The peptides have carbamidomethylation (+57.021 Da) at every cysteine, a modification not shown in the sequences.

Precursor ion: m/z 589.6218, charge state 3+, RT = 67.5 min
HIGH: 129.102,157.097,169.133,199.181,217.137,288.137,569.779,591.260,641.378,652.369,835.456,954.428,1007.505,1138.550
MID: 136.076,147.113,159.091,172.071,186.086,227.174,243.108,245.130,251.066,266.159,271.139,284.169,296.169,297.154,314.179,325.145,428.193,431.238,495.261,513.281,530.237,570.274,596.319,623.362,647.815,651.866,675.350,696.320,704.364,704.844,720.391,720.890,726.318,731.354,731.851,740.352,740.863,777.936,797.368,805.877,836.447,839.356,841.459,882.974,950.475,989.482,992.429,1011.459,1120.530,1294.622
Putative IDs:
1. (+43.01)-LMANGVMGDGHPLFHK | very high, 99%
Mods: carbamylation on the N-terminus
Theoretical neutral mass: 1765.8392 Da
Mass error: +2.5 ppm
Share of listed intensity explained: 58%
Bond coverage: 13 of 15
Source protein: Chromodomain-helicase-DNA-binding protein 8 (CHD8, Q9HCK8)
Residues whose order the peaks leave open: G10-H11, P12-L13
Peaks accounted for: 129.10 (a1), 641.38 (y5), 1138.55 (y10), 1007.51 (y9), 157.10 (b1), 288.14 (b2), 835.46 (y7), 569.78 (y10 2+), 704.84 (y13 2+), 271.14 (int. NGV), 243.11 (int. ANG), 284.17 (y2), 740.35 (y14 2+), 647.82 (y12 2+), 172.07 (int. NG), 989.48 (y9-H2O), 950.48 (y8), 731.85 (y14-NH3 2+), 186.09 (int. AN), 805.88 (y15 2+), 147.11 (y1), 266.16 (y2-H2O), 431.24 (y3), 1294.62 (y12), 1120.53 (y10-H2O), 731.35 (y14-H2O 2+), 696.32 (y13-NH3 2+), 530.24 (b5), 797.37 (y15-NH3 2+)

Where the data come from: Source species: Homo sapiens. The sample: strain: U2OS; treatment: hydroxyurea; time: 2 h; extract: His10-SUMO-2 conjugate purification (denaturing). Digestion of the proteins employed trypsin. The experiment used HCD for fragmentation.